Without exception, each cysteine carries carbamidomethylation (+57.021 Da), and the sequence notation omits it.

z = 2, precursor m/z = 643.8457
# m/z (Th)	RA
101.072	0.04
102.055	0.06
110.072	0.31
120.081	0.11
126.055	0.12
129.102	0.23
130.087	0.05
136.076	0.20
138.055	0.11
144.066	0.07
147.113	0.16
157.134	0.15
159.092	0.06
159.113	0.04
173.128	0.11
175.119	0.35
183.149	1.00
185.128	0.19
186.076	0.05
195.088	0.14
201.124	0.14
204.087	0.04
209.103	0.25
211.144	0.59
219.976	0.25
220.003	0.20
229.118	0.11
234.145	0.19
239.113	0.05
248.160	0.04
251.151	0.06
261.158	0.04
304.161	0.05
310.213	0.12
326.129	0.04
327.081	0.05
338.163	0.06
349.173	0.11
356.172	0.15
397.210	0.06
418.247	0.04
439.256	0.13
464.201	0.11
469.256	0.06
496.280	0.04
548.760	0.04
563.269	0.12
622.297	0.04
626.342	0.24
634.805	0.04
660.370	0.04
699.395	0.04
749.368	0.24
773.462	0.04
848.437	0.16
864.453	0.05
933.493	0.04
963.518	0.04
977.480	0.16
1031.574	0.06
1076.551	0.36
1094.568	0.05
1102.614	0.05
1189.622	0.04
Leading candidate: PIVEVSVVDDSK
Confidence: near certain
Chemical formula: C56H95N13O21
Calculated monoisotopic mass: 1285.6765 Da
Precursor mass error: +0.2 ppm
Explained intensity: 49%
Cleavages seen: 10 of 11
Protein match: Muscle-specific protein 300 kDa, isoform G (Msp300, M9MRJ4)
Species: Drosophila melanogaster
Observed mass: 1285.677 Da
Residues the ladder does not order: S6-V7
Matched peaks:
y1+ +K 147.11
y2+ +S 234.15
y3+ +D 349.17
y4+ +D 464.20
y5+ +V 563.27
y7+ +SV 749.37
y8+ +V 848.44
y9+ +E 977.48
y10+ +V 1076.55
y11+ +I 1189.62
b2+ +PI 211.14
b3+ +V 310.21
b4+ +E 439.26
y1-H2O+ 129.10
y1-NH3+ 130.09
a2+ 183.15
VE-CO internal 201.12
VE internal 229.12
immonium E 102.06

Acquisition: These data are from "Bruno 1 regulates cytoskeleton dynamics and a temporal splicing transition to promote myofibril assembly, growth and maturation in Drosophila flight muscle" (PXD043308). The sample under study is from Drosophila melanogaster. Conditions of this sample: material: flight muscle. enzyme=trypsin. MS/MS on Q Exactive HF, fragmentation by HCD.